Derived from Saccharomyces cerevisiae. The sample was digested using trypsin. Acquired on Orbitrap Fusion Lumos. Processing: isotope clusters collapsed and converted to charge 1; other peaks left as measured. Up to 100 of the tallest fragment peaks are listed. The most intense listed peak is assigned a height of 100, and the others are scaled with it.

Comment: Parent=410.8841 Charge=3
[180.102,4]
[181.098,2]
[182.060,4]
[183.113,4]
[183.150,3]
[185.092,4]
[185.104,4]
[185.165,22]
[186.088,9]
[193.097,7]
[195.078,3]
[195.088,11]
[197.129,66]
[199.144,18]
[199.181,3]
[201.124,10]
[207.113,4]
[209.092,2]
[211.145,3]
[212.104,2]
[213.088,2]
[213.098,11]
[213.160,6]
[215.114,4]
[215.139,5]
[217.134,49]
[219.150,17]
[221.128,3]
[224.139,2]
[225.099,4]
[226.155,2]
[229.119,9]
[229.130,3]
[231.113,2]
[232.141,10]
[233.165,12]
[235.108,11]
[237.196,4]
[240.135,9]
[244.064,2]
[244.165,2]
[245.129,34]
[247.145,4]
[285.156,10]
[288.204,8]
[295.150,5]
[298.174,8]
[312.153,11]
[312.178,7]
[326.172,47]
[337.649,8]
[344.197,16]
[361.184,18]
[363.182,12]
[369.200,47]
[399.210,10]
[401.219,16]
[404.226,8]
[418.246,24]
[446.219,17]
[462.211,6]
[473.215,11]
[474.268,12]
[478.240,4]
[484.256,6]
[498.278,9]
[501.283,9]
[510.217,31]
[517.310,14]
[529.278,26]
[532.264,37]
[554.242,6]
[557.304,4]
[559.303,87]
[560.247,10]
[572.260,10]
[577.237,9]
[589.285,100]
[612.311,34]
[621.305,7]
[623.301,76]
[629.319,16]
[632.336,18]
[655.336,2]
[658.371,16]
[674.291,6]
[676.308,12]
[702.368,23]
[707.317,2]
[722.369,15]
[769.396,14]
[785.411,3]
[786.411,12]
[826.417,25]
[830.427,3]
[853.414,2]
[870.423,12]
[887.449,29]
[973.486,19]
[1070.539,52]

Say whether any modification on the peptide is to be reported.
None.

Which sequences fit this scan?
1. PFVGQLGYGHR (near certain, 99%)

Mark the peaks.
312.18 [y2]; 369.20 [y3]; 185.10 [y3(2+)]; 532.26 [y4]; 589.29 [y5]; 702.37 [y6]; 830.43 [y7]; 887.45 [y8]; 245.13 [b2]; 344.20 [b3]; 401.22 [b4]; 529.28 [b5]; 572.26 [y5-17]; 870.42 [y8-17]; 217.13 [a2]; 501.28 [a5]; 285.16 [internal VGQ]

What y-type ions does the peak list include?
y2, y3, y4, y5, y6, y7 and y8.

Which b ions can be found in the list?
b2, b3, b4 and b5.

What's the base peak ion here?
That's y5 at m/z 589.285, in other words the last 5 residues (GYGHR), charge 1+.